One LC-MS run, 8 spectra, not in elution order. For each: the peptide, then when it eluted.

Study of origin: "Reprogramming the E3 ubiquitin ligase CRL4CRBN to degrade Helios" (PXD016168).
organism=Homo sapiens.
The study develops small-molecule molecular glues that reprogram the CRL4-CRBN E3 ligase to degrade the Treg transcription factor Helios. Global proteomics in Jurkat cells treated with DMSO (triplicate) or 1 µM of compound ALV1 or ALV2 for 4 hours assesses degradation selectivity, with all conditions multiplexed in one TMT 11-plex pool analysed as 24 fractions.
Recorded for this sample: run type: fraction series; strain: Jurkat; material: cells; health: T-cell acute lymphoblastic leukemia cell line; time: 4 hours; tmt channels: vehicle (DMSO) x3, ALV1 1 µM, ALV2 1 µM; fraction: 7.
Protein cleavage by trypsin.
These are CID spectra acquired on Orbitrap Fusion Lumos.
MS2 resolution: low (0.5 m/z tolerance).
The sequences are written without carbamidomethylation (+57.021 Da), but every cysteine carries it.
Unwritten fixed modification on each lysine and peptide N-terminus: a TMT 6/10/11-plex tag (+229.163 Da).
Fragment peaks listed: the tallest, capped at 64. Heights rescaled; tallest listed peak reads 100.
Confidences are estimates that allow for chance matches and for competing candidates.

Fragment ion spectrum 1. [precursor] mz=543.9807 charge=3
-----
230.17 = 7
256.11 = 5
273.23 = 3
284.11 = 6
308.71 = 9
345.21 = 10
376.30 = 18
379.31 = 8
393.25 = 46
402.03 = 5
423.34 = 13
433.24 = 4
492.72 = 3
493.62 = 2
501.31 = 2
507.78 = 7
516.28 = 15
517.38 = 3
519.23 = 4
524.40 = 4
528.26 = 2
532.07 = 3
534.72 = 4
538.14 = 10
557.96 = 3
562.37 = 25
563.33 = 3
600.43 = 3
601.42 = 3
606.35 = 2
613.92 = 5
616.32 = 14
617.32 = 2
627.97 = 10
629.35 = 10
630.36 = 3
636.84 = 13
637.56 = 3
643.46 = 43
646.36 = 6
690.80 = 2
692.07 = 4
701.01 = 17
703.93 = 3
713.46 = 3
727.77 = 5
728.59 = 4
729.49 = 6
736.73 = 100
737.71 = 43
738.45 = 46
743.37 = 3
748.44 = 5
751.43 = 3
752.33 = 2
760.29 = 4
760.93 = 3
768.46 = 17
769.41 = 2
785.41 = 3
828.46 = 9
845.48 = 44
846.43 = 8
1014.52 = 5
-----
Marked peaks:
376.30: y1 +K
562.37: y2 +W
748.44: y3 +W
845.48: y4 +P
423.34: y4++
501.31: y5++ +R
557.96: y6++ +L
643.46: y8++ +GN
345.21: b1 +D
516.28: b3 +GN
629.35: b4 +L
785.41: b5 +R
393.25: b5++
627.97: b8++ +PWW
828.46: y4-NH3
768.46: b5-NH3
538.14: p-H2O+++
517.38: b3 M+1
563.33: y2 M+1
630.36: b4 M+1
769.41: b5-NH3 M+1
846.43: y4 M+1
Candidates, best first:
  DGNLRPWWK: firm
RT: 105.0 min

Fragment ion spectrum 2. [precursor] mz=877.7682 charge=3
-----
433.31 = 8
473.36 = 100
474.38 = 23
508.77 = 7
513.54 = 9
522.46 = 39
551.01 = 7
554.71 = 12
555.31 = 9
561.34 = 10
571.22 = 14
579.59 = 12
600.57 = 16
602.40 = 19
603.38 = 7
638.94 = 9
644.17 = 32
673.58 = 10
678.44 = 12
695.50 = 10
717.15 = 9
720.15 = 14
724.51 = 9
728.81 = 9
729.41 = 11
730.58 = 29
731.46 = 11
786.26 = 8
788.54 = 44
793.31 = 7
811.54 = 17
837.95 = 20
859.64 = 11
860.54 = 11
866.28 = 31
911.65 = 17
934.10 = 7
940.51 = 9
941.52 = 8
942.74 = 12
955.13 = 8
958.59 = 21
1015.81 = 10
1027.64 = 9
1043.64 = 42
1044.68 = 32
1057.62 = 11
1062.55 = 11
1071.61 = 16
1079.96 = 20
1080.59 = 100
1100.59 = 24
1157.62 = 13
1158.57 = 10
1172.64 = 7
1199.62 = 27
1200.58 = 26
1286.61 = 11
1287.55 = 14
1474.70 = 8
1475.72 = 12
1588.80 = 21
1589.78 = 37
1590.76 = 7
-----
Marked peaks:
473.36: y2 +PK
602.40: y3 +E
730.58: y4 +Q
859.64: y5 +E
1043.64: y7 +PS
522.46: y7++
1157.62: y8 +N
579.59: y8++
673.58: y10++ +ST
717.15: y11++ +S
678.44: b4
793.31: b5 +D
940.51: b6 +F
1100.59: b7 +C
551.01: b7++
1199.62: b8 +V
1286.61: b9 +S
644.17: b9++
1474.70: b11 +ST
1588.80: b12 +N
1015.81: b16++
942.74: b15-H2O++
1079.96: b17++ or y17++
603.38: y3 M+1
731.46: y4 M+1
1044.68: y7 M+1
1158.57: y8 M+1
1200.58: b8 M+1
Candidates, best first:
  IMGFDFCVSSTNPSEQEPK: firm
RT: 178.5 min

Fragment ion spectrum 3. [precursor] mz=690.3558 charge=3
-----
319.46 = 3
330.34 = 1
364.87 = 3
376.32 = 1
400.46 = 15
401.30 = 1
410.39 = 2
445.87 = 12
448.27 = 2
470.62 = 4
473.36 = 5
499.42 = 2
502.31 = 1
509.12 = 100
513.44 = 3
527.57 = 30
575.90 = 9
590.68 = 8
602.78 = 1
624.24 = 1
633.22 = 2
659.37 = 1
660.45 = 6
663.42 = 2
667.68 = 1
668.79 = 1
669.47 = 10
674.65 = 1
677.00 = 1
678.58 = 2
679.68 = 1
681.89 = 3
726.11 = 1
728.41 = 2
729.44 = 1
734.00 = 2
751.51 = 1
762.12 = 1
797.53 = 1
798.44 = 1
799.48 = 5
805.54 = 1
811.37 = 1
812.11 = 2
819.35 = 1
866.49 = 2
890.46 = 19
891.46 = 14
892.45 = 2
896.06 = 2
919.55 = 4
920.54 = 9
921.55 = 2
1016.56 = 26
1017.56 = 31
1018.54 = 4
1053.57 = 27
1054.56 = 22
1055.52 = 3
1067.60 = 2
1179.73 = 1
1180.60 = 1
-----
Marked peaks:
919.55: y9
1016.56: y10 +P
509.12: y10++
590.68: y11++ +Y
400.46: b2 +GL
499.42: b3 +V
890.46: b6 +CCA
445.87: b6++
1053.57: b7 +Y
527.57: b7++
575.90: b8++ +P
401.30: b2 M+1
891.46: b6 M+1
1054.56: b7 M+1
Candidates, best first:
  GLVCCAYPPGAFVSVSR: firm
RT: 141.2 min

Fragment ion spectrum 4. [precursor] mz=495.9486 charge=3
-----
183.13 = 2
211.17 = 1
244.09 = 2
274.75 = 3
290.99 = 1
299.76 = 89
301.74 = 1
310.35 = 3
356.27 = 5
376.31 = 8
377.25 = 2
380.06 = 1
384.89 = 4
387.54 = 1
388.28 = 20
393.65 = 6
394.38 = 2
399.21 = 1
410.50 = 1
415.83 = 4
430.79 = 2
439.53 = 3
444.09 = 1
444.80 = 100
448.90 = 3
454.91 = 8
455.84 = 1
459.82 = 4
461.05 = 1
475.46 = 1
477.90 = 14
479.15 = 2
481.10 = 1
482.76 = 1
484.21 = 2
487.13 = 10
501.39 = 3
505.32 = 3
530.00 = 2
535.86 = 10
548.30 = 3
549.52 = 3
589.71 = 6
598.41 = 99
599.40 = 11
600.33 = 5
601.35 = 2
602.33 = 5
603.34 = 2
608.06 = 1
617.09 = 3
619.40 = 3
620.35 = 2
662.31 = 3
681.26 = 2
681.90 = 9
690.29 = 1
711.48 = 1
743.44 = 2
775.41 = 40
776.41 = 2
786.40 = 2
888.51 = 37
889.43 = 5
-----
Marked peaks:
388.28: y3 +VNR
501.39: y4 +L
598.41: y5 +P
299.76: y5++
711.48: y6 +I
356.27: y6++
662.31: b4
775.41: b5 +L
888.51: b6 +I
444.80: b6++
776.41: b5 M+1
889.43: b6 M+1
Candidates, best first:
  GMEDLIPLVNR: firm
RT: 158.9 min

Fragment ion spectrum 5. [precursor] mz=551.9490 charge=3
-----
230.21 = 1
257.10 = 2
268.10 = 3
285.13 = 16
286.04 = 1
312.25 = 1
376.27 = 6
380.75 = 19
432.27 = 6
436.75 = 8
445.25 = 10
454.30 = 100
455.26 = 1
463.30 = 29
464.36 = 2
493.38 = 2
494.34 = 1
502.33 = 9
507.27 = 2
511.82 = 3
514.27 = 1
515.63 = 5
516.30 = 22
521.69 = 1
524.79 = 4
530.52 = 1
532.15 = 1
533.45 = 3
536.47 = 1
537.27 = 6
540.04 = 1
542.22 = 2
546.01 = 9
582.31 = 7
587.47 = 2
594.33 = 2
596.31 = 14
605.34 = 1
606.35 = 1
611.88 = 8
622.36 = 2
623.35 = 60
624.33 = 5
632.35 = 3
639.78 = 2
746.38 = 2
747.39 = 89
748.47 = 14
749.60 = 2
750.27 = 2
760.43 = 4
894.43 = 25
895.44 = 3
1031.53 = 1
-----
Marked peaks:
376.27: y1 +K
463.30: y2 +S
623.35: y3 +C
760.43: y4 +H
380.75: y4++
454.30: y5++ +F
511.82: y6++ +D
611.88: y8++ +TV
432.27: b2 +SD
632.35: b4 +TV
747.39: b5 +D
894.43: b6 +F
1031.53: b7 +H
516.30: b7++
596.31: b8++ +C
639.78: b9++ +S
445.25: y2-H2O or y5-H2O++
546.01: p-H2O+++
464.36: y2 M+1
624.33: y3 M+1
748.47: b5 M+1
895.44: b6 M+1
Candidates, best first:
  SDTVDFHCSK: firm
RT: 31.4 min

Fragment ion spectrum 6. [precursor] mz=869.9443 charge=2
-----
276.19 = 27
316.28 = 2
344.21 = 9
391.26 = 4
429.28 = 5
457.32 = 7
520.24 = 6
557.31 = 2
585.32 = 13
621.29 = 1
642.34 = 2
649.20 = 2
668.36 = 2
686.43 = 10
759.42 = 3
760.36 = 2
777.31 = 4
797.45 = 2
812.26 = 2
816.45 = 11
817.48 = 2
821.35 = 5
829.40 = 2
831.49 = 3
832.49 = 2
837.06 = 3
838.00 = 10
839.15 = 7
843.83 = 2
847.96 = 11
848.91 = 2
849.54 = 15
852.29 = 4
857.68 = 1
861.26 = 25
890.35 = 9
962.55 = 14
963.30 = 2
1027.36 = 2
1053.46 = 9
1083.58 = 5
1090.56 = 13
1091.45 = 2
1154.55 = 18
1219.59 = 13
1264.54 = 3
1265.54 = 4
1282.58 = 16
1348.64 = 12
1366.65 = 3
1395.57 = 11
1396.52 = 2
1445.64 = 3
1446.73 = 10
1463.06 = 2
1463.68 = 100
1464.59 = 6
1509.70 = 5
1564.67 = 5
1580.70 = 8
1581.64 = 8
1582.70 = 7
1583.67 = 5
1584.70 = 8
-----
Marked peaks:
276.19: y2 +TR
391.26: y3 +D
520.24: y4 +E
649.20: y5 +E
777.31: y6 +Q
890.35: y7 +L
1053.46: y8 +Y
1154.55: y9 +T
1282.58: y10 +Q
1395.57: y11 +L
344.21: b1 +N
457.32: b2 +L
585.32: b3 +Q
686.43: b4 +T
849.54: b5 +Y
962.55: b6 +L
1090.56: b7 +Q
1219.59: b8 +E
1348.64: b9 +E
1463.68: b10 +D
1564.67: b11 +T
759.42: y6-H2O
1264.54: y10-H2O
1265.54: y10-NH3
668.36: b4-H2O
831.49: b5-H2O
1445.64: b10-H2O
1446.73: b10-NH3
316.28: a1
429.28: a2
557.31: a3
821.35: a5
1091.45: b7 M+1
1396.52: y11 M+1
1464.59: b10 M+1
Candidates, best first:
  NLQTYLQEEDTR: firm
RT: 81.2 min

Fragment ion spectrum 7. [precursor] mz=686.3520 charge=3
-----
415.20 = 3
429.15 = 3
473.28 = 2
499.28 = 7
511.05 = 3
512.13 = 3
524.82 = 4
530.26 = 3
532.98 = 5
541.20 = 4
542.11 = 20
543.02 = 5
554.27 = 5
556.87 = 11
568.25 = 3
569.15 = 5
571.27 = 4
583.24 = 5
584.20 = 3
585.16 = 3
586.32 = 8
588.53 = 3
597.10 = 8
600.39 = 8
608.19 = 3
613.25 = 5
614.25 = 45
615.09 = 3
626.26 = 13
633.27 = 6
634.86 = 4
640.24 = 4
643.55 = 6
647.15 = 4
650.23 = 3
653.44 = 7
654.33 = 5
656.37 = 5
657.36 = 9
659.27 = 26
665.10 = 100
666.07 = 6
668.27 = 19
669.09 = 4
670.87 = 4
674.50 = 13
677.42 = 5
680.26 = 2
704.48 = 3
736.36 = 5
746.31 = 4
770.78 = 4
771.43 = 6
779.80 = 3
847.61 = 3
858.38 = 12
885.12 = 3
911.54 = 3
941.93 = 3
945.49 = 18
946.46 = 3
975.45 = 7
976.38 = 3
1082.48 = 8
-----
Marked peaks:
499.28: y4
586.32: y5 +S
657.36: y6 +A
771.43: y7 +N
858.38: y8 +S
945.49: y9 +S
473.28: y9++
1082.48: y10 +H
542.11: y10++
656.37: y12++ +TQ
429.15: b3 +AGA
633.27: b5 +GM(ox)
746.31: b6 +I
975.45: b8 +TQ
556.87: b9++ +H
736.36: b13++
941.93: b17++
946.46: y9 M+1
976.38: b8 M+1
Candidates, best first:
  AGAGM(ox)ITQHSSNASPINR: firm
RT: 18.7 min

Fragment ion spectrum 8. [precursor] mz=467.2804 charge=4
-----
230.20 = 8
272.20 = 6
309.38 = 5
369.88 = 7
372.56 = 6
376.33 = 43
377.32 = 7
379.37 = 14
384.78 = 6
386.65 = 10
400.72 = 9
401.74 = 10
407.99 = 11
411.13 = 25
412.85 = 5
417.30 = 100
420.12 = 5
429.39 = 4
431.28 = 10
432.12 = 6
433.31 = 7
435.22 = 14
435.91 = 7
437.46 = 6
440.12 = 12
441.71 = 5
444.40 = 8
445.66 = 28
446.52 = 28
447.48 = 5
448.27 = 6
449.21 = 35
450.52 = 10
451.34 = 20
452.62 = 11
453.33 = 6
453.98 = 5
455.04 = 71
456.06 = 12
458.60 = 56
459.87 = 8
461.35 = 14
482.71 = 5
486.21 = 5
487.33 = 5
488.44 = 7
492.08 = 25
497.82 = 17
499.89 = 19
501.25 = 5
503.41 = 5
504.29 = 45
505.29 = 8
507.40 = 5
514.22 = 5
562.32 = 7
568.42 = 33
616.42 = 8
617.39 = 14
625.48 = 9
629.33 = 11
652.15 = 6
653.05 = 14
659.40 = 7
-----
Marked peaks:
376.33: y1 +K
504.29: y2 +Q
617.39: y3 +L
499.89: b6++
568.42: b7++ +H
625.48: b8++ +N
417.30: b8+++
455.04: b9+++ +L
379.37: b4++ or b7+++
377.32: y1 M+1
505.29: y2 M+1
Candidates, best first:
  RIEELQHNLQK: firm
RT: 44.7 min